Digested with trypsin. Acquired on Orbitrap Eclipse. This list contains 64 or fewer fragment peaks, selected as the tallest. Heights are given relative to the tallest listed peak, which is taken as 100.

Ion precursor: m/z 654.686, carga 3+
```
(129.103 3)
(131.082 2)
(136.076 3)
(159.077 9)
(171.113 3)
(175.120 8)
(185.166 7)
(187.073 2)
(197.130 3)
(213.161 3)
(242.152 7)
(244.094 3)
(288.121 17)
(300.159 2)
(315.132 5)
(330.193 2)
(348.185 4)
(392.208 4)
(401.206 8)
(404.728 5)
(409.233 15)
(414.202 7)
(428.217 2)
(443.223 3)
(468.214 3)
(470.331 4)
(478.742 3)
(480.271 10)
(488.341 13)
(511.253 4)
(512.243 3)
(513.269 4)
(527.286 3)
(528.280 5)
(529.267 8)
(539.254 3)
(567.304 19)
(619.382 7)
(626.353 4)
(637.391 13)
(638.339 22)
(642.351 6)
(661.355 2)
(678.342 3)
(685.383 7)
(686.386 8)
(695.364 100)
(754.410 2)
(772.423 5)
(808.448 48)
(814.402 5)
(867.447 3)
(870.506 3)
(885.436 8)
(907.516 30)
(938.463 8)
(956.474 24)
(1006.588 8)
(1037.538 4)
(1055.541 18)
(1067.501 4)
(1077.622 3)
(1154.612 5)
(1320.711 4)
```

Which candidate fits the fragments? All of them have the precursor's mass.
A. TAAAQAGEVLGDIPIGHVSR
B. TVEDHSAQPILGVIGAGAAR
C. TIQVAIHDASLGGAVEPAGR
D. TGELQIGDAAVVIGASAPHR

The answer is D. Matched b and y ion counts: 2 for A, 1 for B, 2 for C and 23 for D.

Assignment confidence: very strong
Marked peaks:
y1+ 175.120
y3+ 409.233
y4+ 480.271
y5+ 567.304
y6+ 638.339
y7+ 695.364
y7++ 348.185
y8+ 808.448
y8++ 404.728
y9+ 907.516
y10+ 1006.588
y11+ 1077.622
y14+ 1320.711
b2+ 159.077
b3+ 288.121
b4+ 401.206
b5+ 529.267
b6+ 642.351
b8+ 814.402
b9+ 885.436
b10+ 956.474
b11+ 1055.541
b12+ 1154.612
y3-NH3+ 392.208
y7-NH3+ 678.342
y16-H2O++ 772.423
b5-H2O+ 511.253
b5-NH3+ 512.243
b10-H2O+ 938.463
b11-H2O+ 1037.538
a2+ 131.082
IG internal 171.113
VI-CO internal 185.166
GE internal 187.073
VI internal 213.161
LQ internal 242.152
GDA internal 244.094
GEL internal 300.159
GDAA internal 315.132
QIGD internal 414.202
GELQ internal 428.217